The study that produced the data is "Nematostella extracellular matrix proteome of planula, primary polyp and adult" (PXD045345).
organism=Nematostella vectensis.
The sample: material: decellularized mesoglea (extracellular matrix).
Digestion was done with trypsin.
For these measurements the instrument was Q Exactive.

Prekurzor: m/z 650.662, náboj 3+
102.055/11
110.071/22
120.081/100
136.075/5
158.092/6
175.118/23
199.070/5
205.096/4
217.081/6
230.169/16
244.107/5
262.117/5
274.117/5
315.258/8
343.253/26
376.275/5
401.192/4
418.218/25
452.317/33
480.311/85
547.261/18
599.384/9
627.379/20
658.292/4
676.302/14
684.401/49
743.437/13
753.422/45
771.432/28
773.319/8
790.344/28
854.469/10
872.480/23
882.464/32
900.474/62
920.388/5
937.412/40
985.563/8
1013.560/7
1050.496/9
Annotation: 175.118 -> y1; 418.218 -> y3; 547.261 -> y4; 676.302 -> y5; 790.344 -> y6; 937.412 -> y7; 1050.496 -> y8; 343.253 -> b1; 480.311 -> b2; 627.379 -> b3; 684.401 -> b4; 771.432 -> b5; 900.474 -> b6; 1013.560 -> b7; 158.092 -> y1-NH3; 401.192 -> y3-NH3; 658.292 -> y5-H2O; 773.319 -> y6-NH3; 920.388 -> y7-NH3; 753.422 -> b5-H2O; 882.464 -> b6-H2O; 315.258 -> a1; 452.317 -> a2; 599.384 -> a3; 743.437 -> a5; 872.480 -> a6; 985.563 -> a7; 199.070 -> int(SE-H2O); 205.096 -> int(FG); 217.081 -> int(SE); 244.107 -> int(GW); 262.117 -> int(FN); 102.055 -> imm(E); 110.071 -> imm(H); 120.081 -> imm(F); 230.169 -> whole tag
Candidates, best first:
1) (+229.16)-LHFGSEIFNEEGWR (very strong, 99%)
PTMs: a TMT 6/10/11-plex tag on the N-terminus
Theoretical neutral mass: 1948.9635 Da
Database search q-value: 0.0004
Protein: Nicotinamide phosphoribosyltransferase (NEMVEDRAFT_v1g135670, A7SWS1)
Position in protein: 78-91
Protein's organism: Nematostella vectensis
Observed mass: 1948.964 Da
Residues the ladder does not order: G12-W13